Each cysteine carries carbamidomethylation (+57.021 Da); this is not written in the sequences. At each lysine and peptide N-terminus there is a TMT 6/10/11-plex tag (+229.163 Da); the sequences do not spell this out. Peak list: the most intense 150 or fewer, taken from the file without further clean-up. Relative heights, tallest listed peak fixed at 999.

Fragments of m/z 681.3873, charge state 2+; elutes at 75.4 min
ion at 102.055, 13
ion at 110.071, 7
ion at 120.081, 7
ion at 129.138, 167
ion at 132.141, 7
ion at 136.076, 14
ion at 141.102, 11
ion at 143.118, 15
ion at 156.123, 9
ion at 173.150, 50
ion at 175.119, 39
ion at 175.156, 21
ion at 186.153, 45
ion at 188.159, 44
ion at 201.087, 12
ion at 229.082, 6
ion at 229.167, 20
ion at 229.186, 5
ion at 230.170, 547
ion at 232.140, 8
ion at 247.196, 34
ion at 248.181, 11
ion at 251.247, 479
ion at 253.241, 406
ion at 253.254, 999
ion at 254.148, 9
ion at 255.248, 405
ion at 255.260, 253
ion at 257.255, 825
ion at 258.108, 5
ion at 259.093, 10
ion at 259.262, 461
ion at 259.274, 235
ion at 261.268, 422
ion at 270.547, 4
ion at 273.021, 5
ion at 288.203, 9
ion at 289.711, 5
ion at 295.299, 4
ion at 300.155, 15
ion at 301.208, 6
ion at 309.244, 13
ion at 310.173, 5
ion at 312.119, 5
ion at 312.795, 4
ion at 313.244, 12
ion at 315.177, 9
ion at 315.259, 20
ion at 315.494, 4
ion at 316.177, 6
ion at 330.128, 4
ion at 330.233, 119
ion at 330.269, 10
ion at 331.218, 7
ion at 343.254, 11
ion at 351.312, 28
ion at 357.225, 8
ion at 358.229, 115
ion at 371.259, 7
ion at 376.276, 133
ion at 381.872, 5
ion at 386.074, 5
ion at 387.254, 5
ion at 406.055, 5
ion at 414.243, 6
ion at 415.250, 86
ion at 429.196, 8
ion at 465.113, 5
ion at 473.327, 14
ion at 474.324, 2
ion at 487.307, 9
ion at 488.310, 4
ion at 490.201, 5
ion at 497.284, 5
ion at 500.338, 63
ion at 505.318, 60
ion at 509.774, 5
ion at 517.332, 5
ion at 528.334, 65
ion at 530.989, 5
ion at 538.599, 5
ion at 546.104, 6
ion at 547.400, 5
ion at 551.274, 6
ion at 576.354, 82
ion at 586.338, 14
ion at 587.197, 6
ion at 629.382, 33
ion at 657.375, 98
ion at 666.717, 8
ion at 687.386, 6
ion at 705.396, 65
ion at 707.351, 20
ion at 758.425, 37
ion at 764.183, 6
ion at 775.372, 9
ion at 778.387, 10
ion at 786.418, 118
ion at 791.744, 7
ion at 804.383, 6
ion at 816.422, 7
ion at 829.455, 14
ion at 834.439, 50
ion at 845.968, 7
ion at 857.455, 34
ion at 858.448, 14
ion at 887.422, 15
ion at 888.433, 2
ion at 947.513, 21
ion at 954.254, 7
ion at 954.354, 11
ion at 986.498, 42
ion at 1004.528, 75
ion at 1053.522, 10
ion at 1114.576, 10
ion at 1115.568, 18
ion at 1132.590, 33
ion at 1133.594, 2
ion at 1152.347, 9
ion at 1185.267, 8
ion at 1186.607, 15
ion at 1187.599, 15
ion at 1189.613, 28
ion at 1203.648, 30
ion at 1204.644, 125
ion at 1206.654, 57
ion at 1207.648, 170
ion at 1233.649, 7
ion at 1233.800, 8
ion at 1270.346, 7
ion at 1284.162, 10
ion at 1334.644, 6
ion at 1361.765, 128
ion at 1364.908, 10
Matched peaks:
* 376.276 = y1 +K
* 505.318 = y2 +E
* 576.354 = y3 +A
* 705.396 = y4 +E
* 834.439 = y5 +E
* 358.229 = b1 +Q
* 415.250 = b2 +G
* 528.334 = b3 +L
* 657.375 = b4 +E
* 786.418 = b5 +E
* 857.455 = b6 +A
* 986.498 = b7 +E
* 487.307 = y2-H2O
* 687.386 = y4-H2O
* 816.422 = y5-H2O
* 330.233 = a1
* 387.254 = a2
* 500.338 = a3
* 629.382 = a4
* 758.425 = a5
* 829.455 = a6
* 1361.765 = parent
* 102.055 = immonium E
* 230.170 = cleaved tag
* 129.138 = reporter
* 488.310 = y2-H2O isotope
Sequences that fit:
1. QGLEEAEK | 99%
Elemental formula: C53[13C]8H102N12[15N]2O20; Precursor error: -0.3 ppm; Share of listed intensity explained: 26%; Bond coverage: 7 of 7; Observed mass: 1360.760 Da; Order taken from the database: none

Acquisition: Source organism: Mytilus galloprovincialis. Recorded for this sample: material: oocytes; multiplexed conditions: seawater control, DMSO 1.5 M, ethylene glycol 1.5 M, each cryoprotectant with flash freezing or monitored slow freezing; fraction: 1. The proteins were cleaved with trypsin. The mass spectrometer used for acquisition was LTQ Orbitrap Elite.